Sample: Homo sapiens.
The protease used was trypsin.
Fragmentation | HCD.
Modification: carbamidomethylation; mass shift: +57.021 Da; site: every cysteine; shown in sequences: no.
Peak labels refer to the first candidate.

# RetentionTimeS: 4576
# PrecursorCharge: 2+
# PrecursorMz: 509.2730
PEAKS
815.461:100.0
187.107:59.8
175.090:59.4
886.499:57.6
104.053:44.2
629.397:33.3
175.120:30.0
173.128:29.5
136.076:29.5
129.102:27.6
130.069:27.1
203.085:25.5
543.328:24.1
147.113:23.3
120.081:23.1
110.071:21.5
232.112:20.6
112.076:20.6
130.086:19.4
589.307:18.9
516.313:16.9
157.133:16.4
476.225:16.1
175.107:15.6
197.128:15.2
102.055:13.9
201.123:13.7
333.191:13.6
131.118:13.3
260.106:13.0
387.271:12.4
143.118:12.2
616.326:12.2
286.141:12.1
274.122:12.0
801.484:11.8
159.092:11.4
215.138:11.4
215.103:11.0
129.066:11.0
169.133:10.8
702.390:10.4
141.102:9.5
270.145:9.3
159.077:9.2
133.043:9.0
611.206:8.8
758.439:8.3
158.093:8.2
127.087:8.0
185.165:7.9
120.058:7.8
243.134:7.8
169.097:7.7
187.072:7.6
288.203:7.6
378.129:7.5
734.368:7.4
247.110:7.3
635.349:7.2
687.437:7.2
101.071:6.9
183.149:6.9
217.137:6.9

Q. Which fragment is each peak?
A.
102.06 → E immonium
104.05 → M immonium
158.09 → y_1-NH3
175.09 → a_2
175.12 → y_1
203.09 → b_2
232.11 → a_3
260.11 → b_3
288.20 → y_2
387.27 → y_3
516.31 → y_4
629.40 → y_5
758.44 → y_6
815.46 → y_7
886.50 → y_8

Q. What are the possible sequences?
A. {"MAGELEVLR": "99%"}

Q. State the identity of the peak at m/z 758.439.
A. The peak at m/z 758.439 is y_6: the last 6 residues (ELEVLR), charge 1+.

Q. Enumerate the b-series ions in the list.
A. b2 and b3.

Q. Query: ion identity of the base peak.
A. m/z 815.461 corresponds to y_7, i.e. the last 7 residues (GELEVLR), charge 1+.